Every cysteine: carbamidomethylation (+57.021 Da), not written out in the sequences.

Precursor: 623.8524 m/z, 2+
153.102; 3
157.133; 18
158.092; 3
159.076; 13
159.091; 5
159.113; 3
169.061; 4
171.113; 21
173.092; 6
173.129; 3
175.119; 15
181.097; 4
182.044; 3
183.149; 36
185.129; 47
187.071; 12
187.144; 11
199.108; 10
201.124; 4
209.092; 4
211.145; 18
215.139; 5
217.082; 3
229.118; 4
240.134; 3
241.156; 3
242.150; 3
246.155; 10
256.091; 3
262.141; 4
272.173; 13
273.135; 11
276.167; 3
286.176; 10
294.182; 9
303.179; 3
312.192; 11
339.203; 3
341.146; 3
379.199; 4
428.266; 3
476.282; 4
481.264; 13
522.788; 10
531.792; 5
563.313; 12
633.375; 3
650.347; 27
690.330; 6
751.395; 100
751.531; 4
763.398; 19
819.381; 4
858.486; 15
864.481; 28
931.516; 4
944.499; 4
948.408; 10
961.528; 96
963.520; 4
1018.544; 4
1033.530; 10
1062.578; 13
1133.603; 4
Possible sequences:
1) LATPITSSSLTR, probability 0.99
Precursor mass error: -2.1 ppm
Bond coverage: 10 of 11
Termini: one end was not made by the enzyme
Stretches of unproven order: S9-L10
Annotated peaks:
153.102; 3 n/a
157.133; 18 a(2)
158.092; 3 y(1)-NH3
159.076; 13 n/a
159.091; 5 n/a
159.113; 3 n/a
169.061; 4 n/a
171.113; 21 int TP-CO
173.092; 6 int AT
173.129; 3 int SL-CO
175.119; 15 y(1)
181.097; 4 int TP-H2O
182.044; 3 n/a
183.149; 36 int PI-CO
185.129; 47 b(2)
187.071; 12 n/a
187.144; 11 int IT-CO
199.108; 10 int TP
201.124; 4 int SL
209.092; 4 n/a
211.145; 18 int PI
215.139; 5 int IT
217.082; 3 n/a
229.118; 4 n/a
240.134; 3 n/a
241.156; 3 n/a
242.150; 3 n/a
246.155; 10 n/a
256.091; 3 n/a
262.141; 4 n/a
272.173; 13 n/a
273.135; 11 n/a
276.167; 3 y(2)
286.176; 10 b(3)
294.182; 9 int TPI-H2O
303.179; 3 n/a
312.192; 11 int TPI
339.203; 3 n/a
341.146; 3 n/a
379.199; 4 n/a
428.266; 3 n/a
476.282; 4 y(4)
481.264; 13 y(9)²⁺
522.788; 10 y(10)-H2O²⁺
531.792; 5 y(10)²⁺
563.313; 12 y(5)
633.375; 3 n/a
650.347; 27 y(6)
690.330; 6 n/a
751.395; 100 y(7)
751.531; 4 n/a
763.398; 19 n/a
819.381; 4 n/a
858.486; 15 n/a
864.481; 28 y(8)
931.516; 4 n/a
944.499; 4 y(9)-NH3
948.408; 10 n/a
961.528; 96 y(9)
963.520; 4 n/a
1018.544; 4 n/a
1033.530; 10 n/a
1062.578; 13 y(10)
1133.603; 4 y(11)

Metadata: The sample: organism: Thalassiosira pseudonana; strain: CCMP1335; material: whole cells; treatment: cobalt added (no zinc); time: log phase; medium: EDTA-buffered trace metal seawater medium. The sample was digested using trypsin. The spectra were recorded on Q Exactive.